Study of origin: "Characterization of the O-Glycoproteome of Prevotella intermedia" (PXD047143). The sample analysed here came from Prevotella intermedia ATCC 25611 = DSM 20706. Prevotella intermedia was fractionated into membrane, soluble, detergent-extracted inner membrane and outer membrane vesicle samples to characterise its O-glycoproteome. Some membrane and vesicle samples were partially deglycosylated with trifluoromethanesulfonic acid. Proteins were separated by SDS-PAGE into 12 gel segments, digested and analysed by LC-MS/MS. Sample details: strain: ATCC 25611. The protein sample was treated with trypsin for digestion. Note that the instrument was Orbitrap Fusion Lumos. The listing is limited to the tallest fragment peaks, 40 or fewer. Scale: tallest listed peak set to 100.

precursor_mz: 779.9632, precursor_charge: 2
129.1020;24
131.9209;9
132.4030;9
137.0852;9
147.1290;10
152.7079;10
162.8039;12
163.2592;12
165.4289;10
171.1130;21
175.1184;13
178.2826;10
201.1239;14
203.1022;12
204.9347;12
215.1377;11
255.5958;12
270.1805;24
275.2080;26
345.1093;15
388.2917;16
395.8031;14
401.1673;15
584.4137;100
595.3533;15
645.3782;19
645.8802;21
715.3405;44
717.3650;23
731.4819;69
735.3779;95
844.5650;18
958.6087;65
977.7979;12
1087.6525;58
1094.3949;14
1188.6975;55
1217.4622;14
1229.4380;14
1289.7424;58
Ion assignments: 129.1020 -> y1-H2O, 171.1130 -> b2, 201.1239 -> internal-VT, 203.1022 -> internal-TT, 270.1805 -> b3, 275.2080 -> y2, 388.2917 -> y3, 584.4137 -> y5, 645.3782 -> y11^2, 645.8802 -> y11^2 isotope, 731.4819 -> y6, 844.5650 -> y7, 958.6087 -> y8, 1087.6525 -> y9, 1188.6975 -> y10, 1289.7424 -> y11
Putative IDs: {"IGVTTENIFPVIKK": "confident, 99%"}
Mods: none; Formula: C73H123N17O20; Theoretical neutral mass: 1557.9130 Da; Mass error: -0.8 ppm; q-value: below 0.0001; Stretches of unproven order: I1-G2, P10-V11